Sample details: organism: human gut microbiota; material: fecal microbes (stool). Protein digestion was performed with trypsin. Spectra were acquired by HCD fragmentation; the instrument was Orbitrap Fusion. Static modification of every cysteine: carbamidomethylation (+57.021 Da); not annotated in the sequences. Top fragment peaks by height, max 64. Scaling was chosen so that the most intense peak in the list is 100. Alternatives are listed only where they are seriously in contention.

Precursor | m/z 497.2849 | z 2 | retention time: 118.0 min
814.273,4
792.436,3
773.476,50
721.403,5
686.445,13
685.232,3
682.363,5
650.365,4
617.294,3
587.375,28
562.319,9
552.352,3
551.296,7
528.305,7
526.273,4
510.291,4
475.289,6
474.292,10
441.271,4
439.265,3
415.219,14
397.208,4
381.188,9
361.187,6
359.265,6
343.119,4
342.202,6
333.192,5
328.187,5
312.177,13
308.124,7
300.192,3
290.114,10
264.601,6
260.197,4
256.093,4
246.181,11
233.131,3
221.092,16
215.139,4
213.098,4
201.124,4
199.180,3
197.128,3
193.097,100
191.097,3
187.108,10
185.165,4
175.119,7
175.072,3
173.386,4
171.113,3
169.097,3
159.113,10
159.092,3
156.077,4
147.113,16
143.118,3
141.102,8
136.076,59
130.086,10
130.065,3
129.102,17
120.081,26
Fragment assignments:
| m/z | ion |
|---|---|
| 129.102 | y1-H2O+ |
| 130.086 | y1-NH3+ |
| 136.076 | immonium Y |
| 147.113 | y1+ |
| 159.113 | int. SV-CO |
| 169.097 | int. SV-H2O |
| 187.108 | int. SV |
| 193.097 | a2+ |
| 221.092 | b2+ |
| 246.181 | y2+ |
| 290.114 | b3-H2O+ |
| 300.192 | int. SVL |
| 308.124 | b3+ |
| 328.187 | int. VLD |
| 342.202 | int. LDL |
| 359.265 | y3+ |
| 415.219 | int. SVLD |
| 441.271 | int. VLDL |
| 474.292 | y4+ |
| 587.375 | y5+ |
| 617.294 | b6-H2O+ |
| 686.445 | y6+ |
| 773.476 | y7+ |
Interpretation: GYSVLDLVK
Confidence: 99%
Not ruled out: none close
Mods: none
Monoisotopic mass: 992.5542 Da
Precursor error: +1.0 ppm
Matched intensity: 66%
Bond coverage: 7 of 8
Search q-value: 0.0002
Observed mass: 992.555 Da